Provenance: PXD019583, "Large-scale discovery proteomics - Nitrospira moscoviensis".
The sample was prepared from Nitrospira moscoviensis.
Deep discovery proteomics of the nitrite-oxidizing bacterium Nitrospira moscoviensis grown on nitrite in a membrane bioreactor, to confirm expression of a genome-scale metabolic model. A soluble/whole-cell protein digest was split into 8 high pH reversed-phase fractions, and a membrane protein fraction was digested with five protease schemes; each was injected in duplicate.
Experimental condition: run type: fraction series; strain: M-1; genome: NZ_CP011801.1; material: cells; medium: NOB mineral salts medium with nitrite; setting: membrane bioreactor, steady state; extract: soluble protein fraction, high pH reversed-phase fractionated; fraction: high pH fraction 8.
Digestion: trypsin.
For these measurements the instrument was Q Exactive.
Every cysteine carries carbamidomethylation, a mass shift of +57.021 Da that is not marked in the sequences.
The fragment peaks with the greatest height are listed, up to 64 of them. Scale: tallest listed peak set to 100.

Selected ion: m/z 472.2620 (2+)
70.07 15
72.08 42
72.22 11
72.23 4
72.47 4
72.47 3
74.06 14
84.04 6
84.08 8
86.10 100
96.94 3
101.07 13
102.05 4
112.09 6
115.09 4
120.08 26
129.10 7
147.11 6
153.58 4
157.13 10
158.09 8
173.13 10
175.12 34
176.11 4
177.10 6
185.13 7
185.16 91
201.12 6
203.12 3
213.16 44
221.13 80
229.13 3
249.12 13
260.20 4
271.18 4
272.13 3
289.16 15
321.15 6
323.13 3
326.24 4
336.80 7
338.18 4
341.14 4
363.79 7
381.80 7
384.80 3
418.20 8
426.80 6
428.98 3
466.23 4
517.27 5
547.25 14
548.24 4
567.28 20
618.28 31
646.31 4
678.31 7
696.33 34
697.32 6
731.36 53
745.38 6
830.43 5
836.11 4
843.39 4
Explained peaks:
mz,ion
72.08,imm. V
84.04,imm. E-H2O
86.10,imm. L/I
102.05,imm. E
112.09,imm. R-NH3
157.13,internal LA-CO
158.09,y_1-NH3
175.12,y_1
185.13,internal LA
185.16,a_2
213.16,b_2
272.13,y_2-NH3
289.16,y_2
326.24,b_3
418.20,y_3
547.25,y_4
618.28,y_5
731.36,y_6
830.43,y_7
Rank 1: LVLAEENR, 99%
Modifications: none
Formula: C40H70N12O14
Intensity explained: 55%
Bonds covered: 7 of 7
Source protein: Putative Outer membrane protein TolC (NITMOv2_2412, A0A0K2GDZ7)
Position in protein: 170-177
Observed mass: 942.509 Da